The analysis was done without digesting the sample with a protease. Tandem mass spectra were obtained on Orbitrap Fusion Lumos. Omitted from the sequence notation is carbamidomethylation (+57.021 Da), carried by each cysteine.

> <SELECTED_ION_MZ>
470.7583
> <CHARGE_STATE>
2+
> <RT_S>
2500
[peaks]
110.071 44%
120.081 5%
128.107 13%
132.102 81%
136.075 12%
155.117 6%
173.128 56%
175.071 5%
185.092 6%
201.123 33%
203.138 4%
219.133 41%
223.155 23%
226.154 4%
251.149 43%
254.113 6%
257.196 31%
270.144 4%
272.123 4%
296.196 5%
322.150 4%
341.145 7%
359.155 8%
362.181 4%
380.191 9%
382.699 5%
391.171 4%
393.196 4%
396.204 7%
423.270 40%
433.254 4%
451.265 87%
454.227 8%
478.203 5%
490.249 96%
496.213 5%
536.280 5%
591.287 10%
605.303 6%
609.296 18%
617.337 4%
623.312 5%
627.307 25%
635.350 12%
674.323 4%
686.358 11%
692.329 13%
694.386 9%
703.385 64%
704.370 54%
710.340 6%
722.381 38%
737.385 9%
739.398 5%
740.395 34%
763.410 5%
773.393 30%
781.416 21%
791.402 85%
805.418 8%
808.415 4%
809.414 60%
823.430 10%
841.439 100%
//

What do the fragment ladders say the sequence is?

Precursor (2+) at m/z 470.7583: neutral mass 939.502 Da.

The y series is read from the C-terminus and starts from water plus a proton (19.018):
y1 132.102: +113.084 = L/I
y2 219.133: +87.031 = S
y4 393.196: +174.063 = a mass that would fit S + S
y5 490.249: +97.053 = P
y6 627.307: +137.058 = H
y7 740.395: +113.088 = L/I
y8 841.439: +101.044 = T
Last y -> MH+ (whole peptide): 99.07 = V

The b series goes from the N-terminus, and its starting value is a proton (1.007):
b2 201.123: +200.116 = a gap, perhaps L/I + S, or T + V
b4 451.265: +250.142 = a gap, perhaps H + L/I
b6 635.350: +184.085 = a gap, perhaps P + S
b7 722.381: +87.031 = S
b8 809.414: +87.033 = S
Spacing between the final b ion and MH+ minus water: 113.08 = L/I

The complement of y 393.196 lies 87.03 from b 635.350: S

The peptide VTIHPSSSL is the match, with a theoretical mass of 939.503 Da. The mass differences alone cannot distinguish L from I.

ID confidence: almost certain, 99%
Peak labels: 132.102 (y1 +L), 219.133 (y2 +S), 393.196 (y4 +SS), 490.249 (y5 +P), 627.307 (y6 +H), 740.395 (y7 +I), 841.439 (y8 +T), 201.123 (b2 +VT), 451.265 (b4 +IH), 635.350 (b6 +PS), 722.381 (b7 +S), 809.414 (b8 +S), 609.296 (y6-H2O), 823.430 (y8-H2O), 296.196 (b3-H2O), 433.254 (b4-H2O), 617.337 (b6-H2O), 704.370 (b7-H2O), 791.402 (b8-H2O), 396.204 (b8-H2O(2+)), 173.128 (a2), 423.270 (a4), 694.386 (a7), 781.416 (a8), 175.071 (int. SS), 185.092 (int. PS), 223.155 (int. IH-CO), 251.149 (int. IH), 254.113 (int. PSS-H2O), 272.123 (int. PSS), 322.150 (int. HPS), 359.155 (int. PSSS), 110.071 (imm H)